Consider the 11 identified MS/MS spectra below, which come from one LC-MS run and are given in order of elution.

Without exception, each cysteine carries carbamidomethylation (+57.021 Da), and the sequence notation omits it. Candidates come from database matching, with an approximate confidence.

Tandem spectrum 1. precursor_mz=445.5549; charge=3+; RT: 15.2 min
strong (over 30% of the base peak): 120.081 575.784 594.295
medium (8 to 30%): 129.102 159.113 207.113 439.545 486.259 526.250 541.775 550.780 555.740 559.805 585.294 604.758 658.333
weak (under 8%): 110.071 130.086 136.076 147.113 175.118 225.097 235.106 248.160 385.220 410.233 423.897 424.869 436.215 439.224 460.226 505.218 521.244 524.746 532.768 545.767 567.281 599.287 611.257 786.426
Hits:
1. FSENAKCIHTK: confident, 99%
Peak labels:
ion	m/z
imm. H	110.071
imm. F	120.081
y1-H2O	129.102
y1-NH3	130.086
y1	147.113
a2	207.113
b2	235.106
y2	248.160
y3	385.220
y8++	486.259
y9-H2O++	541.775
y9++	550.780
y10-H2O++	585.294
y10++	594.295
y5	658.333
y6	786.426

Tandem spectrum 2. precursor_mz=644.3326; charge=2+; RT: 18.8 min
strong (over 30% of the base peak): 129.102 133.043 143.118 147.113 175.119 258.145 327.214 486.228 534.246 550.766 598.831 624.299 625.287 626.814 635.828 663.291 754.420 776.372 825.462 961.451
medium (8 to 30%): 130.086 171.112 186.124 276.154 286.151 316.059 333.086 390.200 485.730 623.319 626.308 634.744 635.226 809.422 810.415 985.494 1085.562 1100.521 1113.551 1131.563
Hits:
1. GLRGQLEACQR: confident, 99%
Peak labels:
ion	m/z
imm. C(cam)	133.043
a2	143.118
b2	171.112
y1	175.119
y2-NH3	286.151
b3	327.214
y4	534.246
y9-NH3++	550.766
y5	663.291
b7	754.420
y6	776.372
b8	825.462
y8	961.451
b9	985.494
y9-NH3	1100.521
b10	1113.551

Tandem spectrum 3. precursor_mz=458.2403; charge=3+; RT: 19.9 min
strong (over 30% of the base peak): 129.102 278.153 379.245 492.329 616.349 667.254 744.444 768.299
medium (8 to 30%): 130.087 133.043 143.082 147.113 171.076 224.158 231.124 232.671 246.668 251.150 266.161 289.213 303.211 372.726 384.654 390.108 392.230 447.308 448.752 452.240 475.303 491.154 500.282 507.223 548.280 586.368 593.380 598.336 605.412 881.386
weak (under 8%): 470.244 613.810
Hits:
1. KHIIITCNDMK: confident, 99%
Peak labels:
ion	m/z
y1-H2O	129.102
y1-NH3	130.087
imm. C(cam)	133.043
y1	147.113
b4++	246.668
HI internal	251.150
b2	266.161
y2	278.153
b5++	303.211
b3	379.245
y6++	384.654
CND internal	390.108
precursor-H2O+++	452.240
b4-NH3	475.303
TCND internal	491.154
b4	492.329
y4	507.223
b9++	548.280
b5	605.412
b10++	613.810
y5	667.254
y6	768.299
y7	881.386

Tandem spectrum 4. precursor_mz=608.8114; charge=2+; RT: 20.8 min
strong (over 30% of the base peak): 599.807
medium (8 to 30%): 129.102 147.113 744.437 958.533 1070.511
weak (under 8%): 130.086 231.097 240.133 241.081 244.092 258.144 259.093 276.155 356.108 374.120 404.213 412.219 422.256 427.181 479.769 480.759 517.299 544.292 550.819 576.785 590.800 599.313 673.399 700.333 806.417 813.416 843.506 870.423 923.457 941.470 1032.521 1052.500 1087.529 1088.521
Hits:
1. EEDVARLGAEK: confident, 99%
Peak labels:
ion	m/z
y1-H2O	129.102
y1-NH3	130.086
y1	147.113
a2	231.097
b2-H2O	241.081
y2-H2O	258.144
b2	259.093
y2	276.155
b3-H2O	356.108
b3	374.120
y4	404.213
y8++	422.256
y9++	479.769
y5	517.299
y10++	544.292
precursor-H2O++	599.807
y6	673.399
b6	700.333
y7	744.437
b7	813.416
y8	843.506
b9-H2O	923.457
b9	941.470
y9	958.533
b10-H2O	1052.500
b10	1070.511

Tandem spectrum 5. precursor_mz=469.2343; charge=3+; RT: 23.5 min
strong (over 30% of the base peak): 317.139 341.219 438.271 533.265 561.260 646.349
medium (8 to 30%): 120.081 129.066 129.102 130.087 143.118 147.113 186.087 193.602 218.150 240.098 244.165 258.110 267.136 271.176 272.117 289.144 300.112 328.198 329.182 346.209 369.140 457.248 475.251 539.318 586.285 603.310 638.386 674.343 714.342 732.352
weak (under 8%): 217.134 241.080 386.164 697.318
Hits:
1. RCPFLEQEQAK: confident, 99%
Peak labels:
ion	m/z
imm. F	120.081
y1-H2O	129.102
y1-NH3	130.087
y1	147.113
y2	218.150
EQ-H2O internal	240.098
EQ internal	258.110
a2	289.144
b2-NH3	300.112
b2	317.139
y3-H2O	328.198
y3-NH3	329.182
y3	346.209
QEQ internal	386.164
y4	475.251
a4	533.265
b4	561.260
y5-NH3	586.285
y5	603.310
a5	646.349
b5	674.343
y6-H2O	714.342
y6	732.352

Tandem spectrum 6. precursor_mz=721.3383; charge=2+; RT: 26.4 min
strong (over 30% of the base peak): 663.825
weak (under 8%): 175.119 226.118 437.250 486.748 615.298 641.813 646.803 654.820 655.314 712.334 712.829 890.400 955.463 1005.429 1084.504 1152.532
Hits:
1. DPQETYRDYVR: confident, 99%
Peak labels:
ion	m/z
y1	175.119
PQ internal	226.118
y3	437.250
y7++	486.748
y9++	615.298
y10-H2O++	654.820
y10-NH3++	655.314
y10++	663.825
precursor-H2O++	712.334
precursor-NH3++	712.829
b7	890.400
y7-NH3	955.463
b8	1005.429
y8-NH3	1084.504

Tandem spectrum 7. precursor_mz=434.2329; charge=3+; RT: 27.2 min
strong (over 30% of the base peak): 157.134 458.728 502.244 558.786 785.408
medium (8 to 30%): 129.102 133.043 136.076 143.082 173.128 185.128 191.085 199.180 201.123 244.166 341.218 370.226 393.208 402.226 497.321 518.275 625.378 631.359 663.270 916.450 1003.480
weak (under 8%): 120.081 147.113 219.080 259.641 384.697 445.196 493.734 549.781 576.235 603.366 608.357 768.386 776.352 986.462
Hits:
1. ALLSMCQRPPK: confident, 99%
Peak labels:
ion	m/z
y1-H2O	129.102
imm. C(cam)	133.043
y1	147.113
a2	157.134
LS-CO internal	173.128
b2	185.128
SM-CO internal	191.085
LS internal	201.123
SM internal	219.080
y2	244.166
y3	341.218
y6-NH3++	384.697
y6++	393.208
CQR internal	445.196
y7++	458.728
y8-NH3++	493.734
y4	497.321
y8++	502.244
y9-H2O++	549.781
y9++	558.786
MCQR internal	576.235
y5-NH3	608.357
y5	625.378
y6-NH3	768.386
y6	785.408
y7	916.450
y8-NH3	986.462
y8	1003.480

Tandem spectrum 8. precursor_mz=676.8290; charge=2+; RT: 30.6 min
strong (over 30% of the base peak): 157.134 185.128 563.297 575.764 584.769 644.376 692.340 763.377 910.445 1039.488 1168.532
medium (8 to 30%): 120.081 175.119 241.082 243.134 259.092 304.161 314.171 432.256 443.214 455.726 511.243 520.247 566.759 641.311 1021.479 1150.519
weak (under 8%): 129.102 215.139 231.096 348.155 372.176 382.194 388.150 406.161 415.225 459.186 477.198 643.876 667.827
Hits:
1. ALEEFAEMKER: confident, 99%
Peak labels:
ion	m/z
imm. F	120.081
a2	157.134
y1	175.119
b2	185.128
LE-CO internal	215.139
EE-CO internal	231.096
EE-H2O internal	241.082
LE internal	243.134
EE internal	259.092
y2	304.161
b3	314.171
EFA internal	348.155
LEE internal	372.176
y6++	382.194
EEF-H2O internal	388.150
EEF internal	406.161
y3	432.256
b4	443.214
y7++	455.726
EEFA internal	477.198
y8-H2O++	511.243
y8++	520.247
y4	563.297
y9-H2O++	575.764
y9++	584.769
y10++	641.311
precursor-H2O++	667.827
y5	692.340
y6	763.377
y7	910.445
y8-H2O	1021.479
y8	1039.488
y9-H2O	1150.519
y9	1168.532

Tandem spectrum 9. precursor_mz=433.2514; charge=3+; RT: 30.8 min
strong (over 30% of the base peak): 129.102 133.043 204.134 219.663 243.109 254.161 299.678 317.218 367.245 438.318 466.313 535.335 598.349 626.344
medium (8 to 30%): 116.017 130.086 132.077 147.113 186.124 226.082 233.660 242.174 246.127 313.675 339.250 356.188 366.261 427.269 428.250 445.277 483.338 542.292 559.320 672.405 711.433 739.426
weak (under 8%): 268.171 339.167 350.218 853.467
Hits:
1. PRIVCLNQLGK: confident, 99%
Peak labels:
ion	m/z
y1-H2O	129.102
y1-NH3	130.086
imm. C(cam)	133.043
y1	147.113
y2-H2O	186.124
y2	204.134
b4++	233.660
NQ internal	243.109
b2	254.161
b5++	313.675
y3	317.218
a3	339.250
b3-NH3	350.218
b3	367.245
y4-H2O	427.269
y4-NH3	428.250
a4	438.318
y4	445.277
b4	466.313
y5-NH3	542.292
y5	559.320
a5	598.349
b5	626.344
y6	672.405
a6	711.433
b6	739.426
b7	853.467

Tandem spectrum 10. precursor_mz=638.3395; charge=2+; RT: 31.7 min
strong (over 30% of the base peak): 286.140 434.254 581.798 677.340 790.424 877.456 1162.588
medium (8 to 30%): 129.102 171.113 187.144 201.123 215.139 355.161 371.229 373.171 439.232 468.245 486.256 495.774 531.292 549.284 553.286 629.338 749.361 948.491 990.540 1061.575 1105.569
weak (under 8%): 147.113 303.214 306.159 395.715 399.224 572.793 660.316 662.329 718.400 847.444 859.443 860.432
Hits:
1. IGDLSLQDMRK: confident, 99%
Peak labels:
ion	m/z
y1-H2O	129.102
y1	147.113
b2	171.113
LS internal	201.123
b3	286.140
y2	303.214
a4	371.229
GDLS internal	373.171
y6++	395.715
b4	399.224
y3	434.254
y7++	439.232
b5-H2O	468.245
b5	486.256
y8++	495.774
y4	549.284
y9++	553.286
y10-H2O++	572.793
y10++	581.798
precursor-H2O++	629.338
y5-NH3	660.316
y5	677.340
y6	790.424
y7-H2O	859.443
y7-NH3	860.432
y7	877.456
y8	990.540
y9	1105.569
y10	1162.588

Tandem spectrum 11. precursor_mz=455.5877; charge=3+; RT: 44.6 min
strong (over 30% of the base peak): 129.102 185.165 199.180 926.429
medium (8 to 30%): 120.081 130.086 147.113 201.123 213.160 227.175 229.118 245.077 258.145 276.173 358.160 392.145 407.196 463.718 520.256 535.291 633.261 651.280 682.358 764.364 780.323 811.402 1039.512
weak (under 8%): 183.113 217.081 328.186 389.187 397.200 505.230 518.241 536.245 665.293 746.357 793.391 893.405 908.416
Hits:
1. LLVLDEFKMEK: confident, 99%
Peak labels:
ion	m/z
imm. F	120.081
y1-H2O	129.102
y1-NH3	130.086
y1	147.113
LV-CO internal	185.165
a2	199.180
LD-CO internal	201.123
LV internal	213.160
DE-CO internal	217.081
b2	227.175
LD internal	229.118
DE internal	245.077
y2-H2O	258.145
FK internal	276.173
VLD internal	328.186
LDE internal	358.160
y3-H2O	389.187
DEF internal	392.145
y6-H2O++	397.200
y3	407.196
y7++	463.718
LDEF internal	505.230
y8++	520.256
y4	535.291
y5	682.358
y6-H2O	793.391
y6	811.402
y7-H2O	908.416
y7	926.429
y8	1039.512

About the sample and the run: Sample conditions: run type: standard. The data were collected using HCD fragmentation. The peptides are synthetic standards.